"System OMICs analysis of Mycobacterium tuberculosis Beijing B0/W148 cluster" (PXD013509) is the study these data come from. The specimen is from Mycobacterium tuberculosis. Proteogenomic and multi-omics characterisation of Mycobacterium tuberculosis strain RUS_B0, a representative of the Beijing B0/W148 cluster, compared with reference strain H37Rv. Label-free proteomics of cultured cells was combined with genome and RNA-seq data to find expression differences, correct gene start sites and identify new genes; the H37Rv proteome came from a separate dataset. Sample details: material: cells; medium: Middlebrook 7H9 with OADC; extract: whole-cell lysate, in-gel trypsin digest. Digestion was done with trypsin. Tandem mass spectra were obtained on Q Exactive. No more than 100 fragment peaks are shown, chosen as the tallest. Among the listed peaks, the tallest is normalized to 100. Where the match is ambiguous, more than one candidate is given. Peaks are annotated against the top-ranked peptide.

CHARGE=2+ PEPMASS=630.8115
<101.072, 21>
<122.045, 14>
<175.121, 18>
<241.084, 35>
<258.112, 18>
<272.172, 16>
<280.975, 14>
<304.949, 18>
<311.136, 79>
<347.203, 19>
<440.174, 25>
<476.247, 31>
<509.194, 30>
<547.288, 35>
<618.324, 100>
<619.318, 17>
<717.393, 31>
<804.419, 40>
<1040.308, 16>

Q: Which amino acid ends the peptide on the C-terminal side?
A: R = arginine.

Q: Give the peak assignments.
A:
ion	m/z
y1	175.121
y3	347.203
y4	476.247
y5	547.288
y6	618.324
y7	717.393
y8	804.419
b3-NH3	311.136
b4-NH3	440.174
a1	101.072
internal QE	258.112

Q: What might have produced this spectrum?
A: QAQESVAAEATR
P(correct): 99%